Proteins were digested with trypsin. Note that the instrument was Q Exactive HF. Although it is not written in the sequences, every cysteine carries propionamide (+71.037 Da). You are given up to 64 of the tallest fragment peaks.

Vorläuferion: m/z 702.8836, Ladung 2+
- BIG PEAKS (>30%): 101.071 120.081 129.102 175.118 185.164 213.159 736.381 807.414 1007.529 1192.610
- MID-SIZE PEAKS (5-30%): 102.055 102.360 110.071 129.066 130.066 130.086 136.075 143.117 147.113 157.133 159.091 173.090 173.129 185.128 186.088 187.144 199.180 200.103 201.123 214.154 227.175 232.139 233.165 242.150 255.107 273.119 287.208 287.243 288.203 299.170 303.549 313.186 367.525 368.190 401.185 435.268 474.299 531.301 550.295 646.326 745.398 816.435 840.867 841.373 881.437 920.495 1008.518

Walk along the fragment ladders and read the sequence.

The 2+ precursor at m/z 702.8836 corresponds to a neutral mass of 1403.753 Da.

Take water plus a proton (19.018) as the start and read the y series from the C-terminus:
y1 175.118: +156.100 = R
y2 288.203: +113.085 = L/I
y3 435.268: +147.065 = F
y4 550.295: +115.027 = D
y5 736.381: +186.086 = W
y6 807.414: +71.033 = A
y7 920.495: +113.081 = L/I
y8 1007.529: +87.034 = S
y10 1192.610: +185.081 = a gap, perhaps A + N, or G + Q
Between the last y ion and the whole peptide (MH+): 212.15 = a gap, perhaps L/I + V

From these steps alone: <212.15><185.081>SLAWDFLR. Read L as L or I.

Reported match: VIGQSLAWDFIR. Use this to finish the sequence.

212.15 Da is VI, whose residues add up to 212.152.
185.081 Da is GQ, whose residues add up to 185.080.
Whole peptide: calculated 1403.756 Da, measured 1403.753.

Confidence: almost certain, 99%
Explained peaks: 175.12: y1 | 288.20: y2 | 435.27: y3 | 550.30: y4 | 736.38: y5 | 807.41: y6 | 920.50: y7 | 1007.53: y8 | 1192.61: y10 | 213.16: b2 | 185.16: a2 | 157.13: LA-28 internal | 173.13: SL-28 internal | 185.13: LA internal | 186.09: GQ internal | 201.12: SL internal | 255.11: GQS-18 internal | 273.12: GQS internal | 299.17: IGQ internal | 101.07: immonium Q | 120.08: immonium F | 159.09: immonium W